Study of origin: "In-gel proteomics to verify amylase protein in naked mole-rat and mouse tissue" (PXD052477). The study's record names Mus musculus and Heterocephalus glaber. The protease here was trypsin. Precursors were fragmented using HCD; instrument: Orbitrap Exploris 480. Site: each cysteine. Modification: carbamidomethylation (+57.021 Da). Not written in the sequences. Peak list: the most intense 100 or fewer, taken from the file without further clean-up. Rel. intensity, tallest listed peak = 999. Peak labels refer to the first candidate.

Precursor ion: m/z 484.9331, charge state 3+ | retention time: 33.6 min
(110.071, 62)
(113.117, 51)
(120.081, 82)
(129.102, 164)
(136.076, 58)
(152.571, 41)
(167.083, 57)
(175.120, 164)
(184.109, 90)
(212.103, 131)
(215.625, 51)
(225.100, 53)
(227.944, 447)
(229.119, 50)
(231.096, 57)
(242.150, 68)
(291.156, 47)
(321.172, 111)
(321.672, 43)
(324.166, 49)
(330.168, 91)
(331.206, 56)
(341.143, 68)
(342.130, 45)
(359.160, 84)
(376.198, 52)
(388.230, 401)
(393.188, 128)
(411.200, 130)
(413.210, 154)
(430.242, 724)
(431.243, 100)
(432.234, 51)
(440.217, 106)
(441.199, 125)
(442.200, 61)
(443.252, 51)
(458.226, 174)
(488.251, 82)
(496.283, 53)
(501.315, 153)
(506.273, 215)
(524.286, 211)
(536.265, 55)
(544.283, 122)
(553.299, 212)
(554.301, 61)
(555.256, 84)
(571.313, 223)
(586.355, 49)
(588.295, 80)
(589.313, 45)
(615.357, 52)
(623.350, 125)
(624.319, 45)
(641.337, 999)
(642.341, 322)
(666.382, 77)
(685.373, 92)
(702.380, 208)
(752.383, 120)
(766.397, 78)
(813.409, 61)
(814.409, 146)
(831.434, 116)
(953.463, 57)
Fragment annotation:
y6 641.337
y4 430.242
y6 M+1 642.341
b5 571.313
b5-H2O 553.299
b4 458.226
y1 175.120
y4-NH3 413.210
b2-H2O 212.103
b4-NH3 441.199
y5 544.283
y7-NH3 752.383
y6^2 321.172
b4-H2O 440.217
y4 M+1 431.243
int(TEV) 330.168
b3 359.160
b6-H2O 666.382
b3-H2O 341.143
int(LQ) 242.150
b4-NH3 M+1 442.200
b5-H2O M+1 554.301
y7-H2O^2 376.198
y4^2 215.625
int(TEVL) 443.252
int(EV) 229.119
y6-NH3 624.319
b3-NH3 342.130
y6^2 M+1 321.672
Shortlist: {"QTEVLLQPNPSAR": 0.99}
Formula: C62H105N19O21
Calculated monoisotopic mass: 1451.7732 Da
Intensity explained: 54%
Precursor neutral mass: 1451.777 Da
Residues the ladder does not order: Q1-E3, L6-Q7, P10-A12